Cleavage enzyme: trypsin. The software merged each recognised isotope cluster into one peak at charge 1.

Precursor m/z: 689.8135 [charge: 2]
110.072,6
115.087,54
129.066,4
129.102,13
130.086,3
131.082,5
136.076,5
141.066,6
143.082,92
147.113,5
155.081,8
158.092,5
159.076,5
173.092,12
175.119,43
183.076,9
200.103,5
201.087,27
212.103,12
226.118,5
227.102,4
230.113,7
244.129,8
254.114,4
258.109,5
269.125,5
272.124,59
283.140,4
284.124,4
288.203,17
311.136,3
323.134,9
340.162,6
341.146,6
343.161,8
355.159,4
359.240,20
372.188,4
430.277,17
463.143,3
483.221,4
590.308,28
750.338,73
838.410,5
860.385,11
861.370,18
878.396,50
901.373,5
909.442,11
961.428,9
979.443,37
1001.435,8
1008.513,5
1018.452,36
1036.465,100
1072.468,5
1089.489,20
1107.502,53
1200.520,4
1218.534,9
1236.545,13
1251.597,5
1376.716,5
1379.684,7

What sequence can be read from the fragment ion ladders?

The neutral mass calculated from the precursor m/z 689.8135 and charge 2+ is 1377.612 Da.

y ladder from the C-terminus, baseline water + proton = 19.018:
y1 175.119: +156.101 = R
y2 288.203: +113.084 = L/I
y3 359.240: +71.037 = A
y4 430.277: +71.037 = A
y5 590.308: +160.031 = C(+57.02)
y6 750.338: +160.030 = C(+57.02)
y7 878.396: +128.058 = Q
y8 979.443: +101.047 = T
y9 1036.465: +57.022 = G
y10 1107.502: +71.037 = A
y11 1236.545: +129.043 = E
From the last y ion up to MH+: 142.07 = maybe A + A

The b ions, taken from the N-terminus, build up from a proton (1.007):
b2 143.082: +142.075 = maybe A + A
b3 272.124: +129.042 = E
b4 343.161: +71.037 = A

Result: {142.075}EAGTQC[Carbamidomethyl]C[Carbamidomethyl]AALR, incomplete where a mass is shown. L stands for leucine or isoleucine, which have the same mass.

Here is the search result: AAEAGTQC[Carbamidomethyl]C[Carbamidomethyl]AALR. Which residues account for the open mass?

142.075 Da is AA, whose residues add up to 142.074.
Calculated mass 1377.613 Da; observed 1377.612 Da.

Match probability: 99%
Peak annotations: 115.087 = a(2)+, 129.066 = AG internal, 131.082 = GT-CO internal, 141.066 = GT-H2O internal, 143.082 = b(2)+, 158.092 = y(1)-NH3+, 159.076 = GT internal, 173.092 = AE-CO internal, 175.119 = y(1)+, 183.076 = AE-H2O internal, 201.087 = AE internal, 212.103 = TQ-H2O internal, 230.113 = TQ internal, 244.129 = a(3)+, 254.114 = b(3)-H2O+, 258.109 = EAG internal, 272.124 = b(3)+, 288.203 = y(2)+, 343.161 = b(4)+, 359.240 = y(3)+, 430.277 = y(4)+, 463.143 = C[Carbamidomethyl]C[Carbamidomethyl]AA internal, 483.221 = b(6)-H2O+, 590.308 = y(5)+, 750.338 = y(6)+, 861.370 = y(7)-NH3+, 878.396 = y(7)+, 961.428 = y(8)-H2O+, 979.443 = y(8)+, 1018.452 = y(9)-H2O+, 1036.465 = y(9)+, 1089.489 = y(10)-H2O+, 1107.502 = y(10)+, 1218.534 = y(11)-H2O+, 1236.545 = y(11)+